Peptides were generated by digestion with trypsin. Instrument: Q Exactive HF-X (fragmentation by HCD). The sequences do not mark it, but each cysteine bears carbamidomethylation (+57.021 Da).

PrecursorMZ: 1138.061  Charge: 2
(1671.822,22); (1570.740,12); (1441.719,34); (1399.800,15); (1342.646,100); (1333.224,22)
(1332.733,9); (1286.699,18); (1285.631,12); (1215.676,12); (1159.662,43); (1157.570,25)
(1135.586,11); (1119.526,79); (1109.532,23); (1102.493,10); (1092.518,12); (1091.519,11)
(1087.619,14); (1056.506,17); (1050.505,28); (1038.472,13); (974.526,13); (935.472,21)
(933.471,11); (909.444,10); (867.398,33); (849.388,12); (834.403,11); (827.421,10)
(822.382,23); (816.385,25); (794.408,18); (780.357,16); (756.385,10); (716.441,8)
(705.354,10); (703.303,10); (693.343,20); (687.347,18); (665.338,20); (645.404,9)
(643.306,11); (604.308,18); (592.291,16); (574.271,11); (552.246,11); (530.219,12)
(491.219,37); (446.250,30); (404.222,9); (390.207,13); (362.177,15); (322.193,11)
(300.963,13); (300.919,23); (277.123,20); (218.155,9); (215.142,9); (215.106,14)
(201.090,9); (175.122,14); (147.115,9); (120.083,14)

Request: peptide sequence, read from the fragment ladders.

The precursor m/z of 1138.061 at charge 2+ translates to a neutral mass of 2274.107 Da.

y ladder, read from the C-terminal end, beginning with water plus a proton (19.018):
y1 175.122: +156.104 = R
y2 322.193: +147.071 = F
y 794.408: +472.215 = unidentified residues
y 909.444: +115.036 = D
y 1056.506: +147.062 = F
y 1157.570: +101.064 = T
y 1285.631: +128.061 = Q
y 1342.646: +57.015 = G
y 1441.719: +99.073 = V
y 1671.822: +230.103 = a gap that fits E + T, or M + V (order open)
The whole peptide (MH+) lies 603.29 above the last y ion, matching unidentified residues

We read the b series from the N-terminus, starting from a proton (1.007):
b2 215.106: +214.099 = a gap that fits D + V (order open)
b3 362.177: +147.071 = F
b4 491.219: +129.042 = E
b5 604.308: +113.089 = L/I
b6 705.354: +101.046 = T
b7 834.403: +129.049 = E
b8 933.471: +99.068 = V

From these steps alone: [gap 214.099]FELTEVGQTFD[gap 472.215]FR. Mass does not tell L from I, so L stands for either.

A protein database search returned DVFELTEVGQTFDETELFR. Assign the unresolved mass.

DV accounts for the 214.099 gap (calc. 214.095).
ETEL accounts for the 472.215 gap (calc. 472.217).
The whole peptide comes to 2274.069 Da, against 2274.107 measured.

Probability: 99%
Peak annotations:
mz,ion
1342.65,y11
491.22,b4
1441.72,y12
1157.57,y9
816.39,b7-H2O
1671.82,y14
794.41,y6
687.35,b6-H2O
604.31,b5
1056.51,y8
362.18,b3
215.11,b2
175.12,y1
120.08,Imm-F
390.21,internal FEL
1570.74,y13
1285.63,y10
933.47,b8
322.19,y2
834.40,b7
643.31,y10++
705.35,b6
909.44,y7